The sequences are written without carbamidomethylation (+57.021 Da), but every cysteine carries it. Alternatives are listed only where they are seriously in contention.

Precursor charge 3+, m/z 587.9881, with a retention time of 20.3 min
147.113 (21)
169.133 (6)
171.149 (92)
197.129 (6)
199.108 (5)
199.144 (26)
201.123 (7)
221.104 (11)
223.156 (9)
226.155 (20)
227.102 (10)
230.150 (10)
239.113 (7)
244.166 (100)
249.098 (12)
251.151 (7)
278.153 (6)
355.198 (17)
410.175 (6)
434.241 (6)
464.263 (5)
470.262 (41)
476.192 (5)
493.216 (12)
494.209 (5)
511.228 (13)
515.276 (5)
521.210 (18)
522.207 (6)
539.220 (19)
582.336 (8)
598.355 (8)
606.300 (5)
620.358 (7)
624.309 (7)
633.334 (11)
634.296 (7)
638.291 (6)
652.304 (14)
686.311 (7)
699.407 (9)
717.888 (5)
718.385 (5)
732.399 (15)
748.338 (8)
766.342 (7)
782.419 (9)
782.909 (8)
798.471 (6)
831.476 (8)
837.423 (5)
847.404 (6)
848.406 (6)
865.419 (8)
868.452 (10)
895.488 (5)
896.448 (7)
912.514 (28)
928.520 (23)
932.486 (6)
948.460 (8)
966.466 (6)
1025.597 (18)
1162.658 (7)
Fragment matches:
147.113 → y1
244.166 → y2
470.262 → y4
598.355 → y5
699.407 → y6
798.471 → y7
912.514 → y8
1025.597 → y9
1162.658 → y10
717.888 → y13^2+
199.144 → b2
226.155 → y2-H2O
355.198 → y3-H2O
895.488 → y8-NH3
171.149 → a2
199.108 → int PE-CO
201.123 → int VT
221.104 → int TH-H2O
223.156 → int HI-CO
227.102 → int PE
230.150 → int TK
239.113 → int TH
251.151 → int HI
410.175 → int GNTH
464.263 → int HINV
718.385 → y13^2+ 13C
Sequence: VVEGNTHINVTKPEPK
Confidence: secure, 99%
Theoretical neutral mass: 1760.9421 Da
Explained intensity: 60%
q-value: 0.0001
From protein: Ribosome-associated complex subunit SSZ1 (MMYC01_204922, A0A175W4I8)
Position in protein: 474-489
Order not shown by the fragments: G4-T6, P13-E14

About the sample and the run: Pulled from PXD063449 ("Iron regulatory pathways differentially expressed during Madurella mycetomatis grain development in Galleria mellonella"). The sample was sourced from Madurella mycetomatis. Conditions of this sample: strain: MM55; material: mycelia; treatment: iron limitation; time: 7 days; medium: iron-deplete yeast nitrogen base with glucose and glutamine, pH 6.5; extract: SDS lysate, FASP tryptic digest. The peptides come from proteins digested with trypsin. Data were collected with HCD fragmentation on Q Exactive.